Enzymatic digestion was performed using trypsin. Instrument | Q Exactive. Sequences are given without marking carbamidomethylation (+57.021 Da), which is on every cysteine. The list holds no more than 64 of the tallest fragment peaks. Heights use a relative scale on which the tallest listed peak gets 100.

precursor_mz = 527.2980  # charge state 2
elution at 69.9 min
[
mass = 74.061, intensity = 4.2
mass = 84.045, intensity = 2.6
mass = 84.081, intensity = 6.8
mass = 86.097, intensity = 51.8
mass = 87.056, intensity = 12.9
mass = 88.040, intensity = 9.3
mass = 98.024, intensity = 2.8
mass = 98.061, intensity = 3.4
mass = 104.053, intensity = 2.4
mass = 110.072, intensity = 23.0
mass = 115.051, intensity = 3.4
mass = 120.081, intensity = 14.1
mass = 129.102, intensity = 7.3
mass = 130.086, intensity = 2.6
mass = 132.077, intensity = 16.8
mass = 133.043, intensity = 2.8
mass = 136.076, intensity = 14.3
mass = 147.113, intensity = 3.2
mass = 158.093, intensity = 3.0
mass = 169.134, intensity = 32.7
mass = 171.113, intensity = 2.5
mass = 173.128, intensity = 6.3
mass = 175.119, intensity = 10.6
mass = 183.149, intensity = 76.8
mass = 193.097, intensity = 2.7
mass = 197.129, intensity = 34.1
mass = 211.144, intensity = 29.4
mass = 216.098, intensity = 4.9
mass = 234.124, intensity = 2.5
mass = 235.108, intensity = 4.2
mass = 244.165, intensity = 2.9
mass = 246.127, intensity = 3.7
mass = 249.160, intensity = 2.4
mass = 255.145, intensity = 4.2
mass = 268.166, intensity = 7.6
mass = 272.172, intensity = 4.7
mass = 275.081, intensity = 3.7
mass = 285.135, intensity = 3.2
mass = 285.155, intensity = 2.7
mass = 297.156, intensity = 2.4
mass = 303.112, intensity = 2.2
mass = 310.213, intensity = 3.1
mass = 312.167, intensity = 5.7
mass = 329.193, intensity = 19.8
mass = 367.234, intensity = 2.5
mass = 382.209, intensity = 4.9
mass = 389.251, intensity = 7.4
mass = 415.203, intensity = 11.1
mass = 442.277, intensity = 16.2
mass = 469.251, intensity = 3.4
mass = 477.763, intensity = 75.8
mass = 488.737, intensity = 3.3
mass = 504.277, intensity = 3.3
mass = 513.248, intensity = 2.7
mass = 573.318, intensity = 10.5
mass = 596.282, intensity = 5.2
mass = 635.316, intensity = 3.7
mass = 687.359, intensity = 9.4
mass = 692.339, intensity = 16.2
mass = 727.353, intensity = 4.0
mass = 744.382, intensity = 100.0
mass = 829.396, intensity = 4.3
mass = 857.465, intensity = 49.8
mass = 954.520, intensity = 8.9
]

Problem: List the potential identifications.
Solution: VPLGNMLGPR, almost certain, 99%

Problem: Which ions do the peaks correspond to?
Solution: 86.097 [imm(L/I)] | 87.056 [imm(N)] | 104.053 [imm(M)] | 158.093 [y1-NH3] | 169.134 [a2] | 171.113 [internal-LG] | 175.119 [y1] | 183.149 [internal-PL-CO] | 197.129 [b2] | 211.144 [internal-PL] | 255.145 [y2-NH3] | 268.166 [internal-PLG] | 272.172 [y2] | 285.155 [internal-LGN] | 303.112 [internal-GNM] | 310.213 [b3] | 312.167 [y3-NH3] | 329.193 [y3] | 367.234 [b4] | 382.209 [internal-PLGN] | 442.277 [y4] | 469.251 [y9-NH3²⁺] | 477.763 [y9²⁺] | 513.248 [internal-PLGNM] | 573.318 [y5] | 687.359 [y6] | 727.353 [y7-NH3] | 744.382 [y7] | 857.465 [y8] | 954.520 [y9]
Further peaks fit a co-eluting peptide: NCLTNFHGMDLTR, charge 3, m/z 526.91; its peaks: 275.081 [b2] | 389.251 [y3] | 504.277 [y4] | 635.316 [y5] | 692.339 [y6] | 829.396 [y7]